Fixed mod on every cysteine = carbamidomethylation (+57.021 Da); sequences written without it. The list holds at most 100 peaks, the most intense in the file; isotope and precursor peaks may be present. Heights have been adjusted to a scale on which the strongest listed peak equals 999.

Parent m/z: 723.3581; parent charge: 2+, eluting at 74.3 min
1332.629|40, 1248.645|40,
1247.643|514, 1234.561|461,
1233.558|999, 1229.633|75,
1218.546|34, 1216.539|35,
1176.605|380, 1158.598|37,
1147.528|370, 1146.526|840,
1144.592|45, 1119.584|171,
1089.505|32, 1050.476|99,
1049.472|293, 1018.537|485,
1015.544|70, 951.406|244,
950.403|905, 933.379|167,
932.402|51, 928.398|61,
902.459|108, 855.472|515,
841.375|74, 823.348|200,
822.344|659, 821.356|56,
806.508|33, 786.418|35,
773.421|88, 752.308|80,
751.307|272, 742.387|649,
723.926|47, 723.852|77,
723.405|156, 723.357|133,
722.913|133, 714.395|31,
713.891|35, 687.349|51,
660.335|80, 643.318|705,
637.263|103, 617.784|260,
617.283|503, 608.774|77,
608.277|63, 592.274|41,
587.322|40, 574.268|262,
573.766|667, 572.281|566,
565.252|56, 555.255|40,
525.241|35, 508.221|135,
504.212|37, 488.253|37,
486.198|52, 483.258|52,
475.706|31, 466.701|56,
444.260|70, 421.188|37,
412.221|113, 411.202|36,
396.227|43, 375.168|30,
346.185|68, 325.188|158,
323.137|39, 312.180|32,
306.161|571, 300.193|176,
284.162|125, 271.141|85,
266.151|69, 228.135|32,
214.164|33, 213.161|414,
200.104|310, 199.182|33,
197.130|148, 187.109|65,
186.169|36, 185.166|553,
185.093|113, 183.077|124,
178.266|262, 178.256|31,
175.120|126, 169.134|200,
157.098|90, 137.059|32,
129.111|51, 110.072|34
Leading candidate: IVSPVQANESDMR
Match probability: 0.99
Chemical formula: C59H100N18O22S; Share of listed intensity explained: 62%; Protein: Uncharacterized protein (RHE_PD00077, Q8KL06); Organism: Rhizobium etli; Residues whose order the peaks leave open: none
Assignments: internal SP-CO = 157.098, internal PV-CO = 169.134, y1 = 175.120, internal SP = 185.093, a2 = 185.166, a2 isotope = 186.169, internal VS = 187.109, internal PV = 197.130, b2 = 213.161, b2 isotope = 214.164, internal VQ = 228.135, internal VSP-H2O = 266.151, internal VSP = 284.162, b3 = 300.193, y2 = 306.161, internal PVQ = 325.188, internal PVQA = 396.227, internal SPVQ = 412.221, y3 = 421.188, y8-H2O++ = 466.701, y8++ = 475.706, y4 = 508.221, y9++ = 525.241, y10-NH3++ = 565.252, y10++ = 573.766, y10++ isotope = 574.268, y11-H2O++ = 608.277, y11-NH3++ = 608.774, y11++ = 617.283, y11++ isotope = 617.784, y5 = 637.263, parent++ = 723.357, parent++ isotope = 723.852, y6 = 751.307, y6 isotope = 752.308, y7 = 822.344, y7 isotope = 823.348, y8-H2O = 932.402, y8-NH3 = 933.379, y8 = 950.403, y8 isotope = 951.406, y9 = 1049.472, y9 isotope = 1050.476, y10 = 1146.526, y10 isotope = 1147.528, y11-NH3 = 1216.539, y11 = 1233.558, y11 isotope = 1234.561, y12 = 1332.629
Likely also present: AQAGTYLVAPENGR, 2+, precursor 723.87. Ions: b2 = 200.104, b3 = 271.141, y3 = 346.185, y5 = 572.281, b6 = 592.274, y6 = 643.318, y7 = 742.387, y8 = 855.472, y9 = 1018.537, y10 = 1119.584, y11 = 1176.605, y12 = 1247.643

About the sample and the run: The biological material was derived from Rhizobium etli CFN 42. Conditions of this sample: strain: CFN42; material: bacteroids from root nodules; setting: symbiosis with Phaseolus vulgaris; time: 18 days post-inoculation. Digestion was done with trypsin. The instrument in this experiment was LTQ; ions were fragmented by HCD.